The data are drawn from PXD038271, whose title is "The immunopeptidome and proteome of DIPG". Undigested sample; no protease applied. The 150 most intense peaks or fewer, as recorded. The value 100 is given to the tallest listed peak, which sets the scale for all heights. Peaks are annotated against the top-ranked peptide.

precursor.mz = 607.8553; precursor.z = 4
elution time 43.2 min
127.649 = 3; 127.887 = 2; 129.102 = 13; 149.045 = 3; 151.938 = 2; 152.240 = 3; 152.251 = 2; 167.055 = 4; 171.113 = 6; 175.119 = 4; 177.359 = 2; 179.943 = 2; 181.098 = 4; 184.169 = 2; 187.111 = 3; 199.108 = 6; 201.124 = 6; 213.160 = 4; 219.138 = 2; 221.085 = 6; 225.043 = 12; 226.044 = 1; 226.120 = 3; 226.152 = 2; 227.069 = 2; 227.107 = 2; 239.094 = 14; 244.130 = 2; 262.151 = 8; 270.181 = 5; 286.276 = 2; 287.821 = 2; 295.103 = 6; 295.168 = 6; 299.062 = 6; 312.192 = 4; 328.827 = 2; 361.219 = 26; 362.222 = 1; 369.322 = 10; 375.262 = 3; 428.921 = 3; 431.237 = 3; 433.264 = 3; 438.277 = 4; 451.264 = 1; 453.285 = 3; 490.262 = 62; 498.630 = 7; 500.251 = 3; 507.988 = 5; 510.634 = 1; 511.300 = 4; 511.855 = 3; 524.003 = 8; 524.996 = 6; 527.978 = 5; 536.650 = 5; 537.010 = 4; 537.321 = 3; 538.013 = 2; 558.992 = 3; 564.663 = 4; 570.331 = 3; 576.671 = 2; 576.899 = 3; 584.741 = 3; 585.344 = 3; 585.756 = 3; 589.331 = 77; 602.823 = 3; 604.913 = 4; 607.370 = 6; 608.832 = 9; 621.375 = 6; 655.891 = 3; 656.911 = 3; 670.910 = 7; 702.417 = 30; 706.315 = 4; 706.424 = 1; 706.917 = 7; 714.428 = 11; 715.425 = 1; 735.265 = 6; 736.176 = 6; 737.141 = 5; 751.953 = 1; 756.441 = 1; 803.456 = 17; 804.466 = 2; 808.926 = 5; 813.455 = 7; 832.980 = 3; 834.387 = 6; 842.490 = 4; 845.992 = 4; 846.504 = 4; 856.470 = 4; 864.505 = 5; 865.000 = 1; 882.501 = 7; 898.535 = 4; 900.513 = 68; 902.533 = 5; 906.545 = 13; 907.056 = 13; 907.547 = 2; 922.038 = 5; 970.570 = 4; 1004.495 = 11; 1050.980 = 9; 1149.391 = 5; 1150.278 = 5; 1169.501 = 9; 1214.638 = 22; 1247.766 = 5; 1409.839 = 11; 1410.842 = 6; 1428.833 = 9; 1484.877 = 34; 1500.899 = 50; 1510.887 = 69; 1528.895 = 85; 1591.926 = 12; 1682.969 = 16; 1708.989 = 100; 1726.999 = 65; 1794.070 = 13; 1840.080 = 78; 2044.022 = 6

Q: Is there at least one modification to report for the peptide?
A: No modifications to list.

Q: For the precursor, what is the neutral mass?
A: It comes to 2427.392 Da, via (m/z − 1.00728) × 4.

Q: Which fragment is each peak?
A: 171.11 [TP-28 internal], 175.12 [y1], 181.10 [TP-18 internal], 199.11 [TP internal], 213.16 [b2], 226.12 [PQ internal], 262.15 [y2], 295.17 [y5^2+], 312.19 [PTL internal], 361.22 [y3], 362.22 [y3 13C], 453.29 [KVPQ internal], 490.26 [y4], 589.33 [y5], 621.38 [b10^2+], 670.91 [b11^2+], 702.42 [y6], 714.43 [b12^2+], 756.44 [b13-17^2+], 803.46 [y7], 804.47 [y7 13C], 882.50 [y8-18], 900.51 [y8], 1409.84 [b12-18], 1410.84 [b12-18 13C], 1500.90 [a13], 1510.89 [b13-18], 1528.90 [b13], 1708.99 [b15-18], 1727.00 [b15], 1840.08 [b16]

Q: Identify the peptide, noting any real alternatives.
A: IVRYTRKVPQVSTPTLVEVSR, confident

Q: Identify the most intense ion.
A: m/z 1708.989 corresponds to b15-18, i.e. the first 15 residues (IVRYTRKVPQVSTPT), charge 1+ after loss of water.

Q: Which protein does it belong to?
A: Albumin (ALB, P02769, Bos taurus), residues 431 to 451.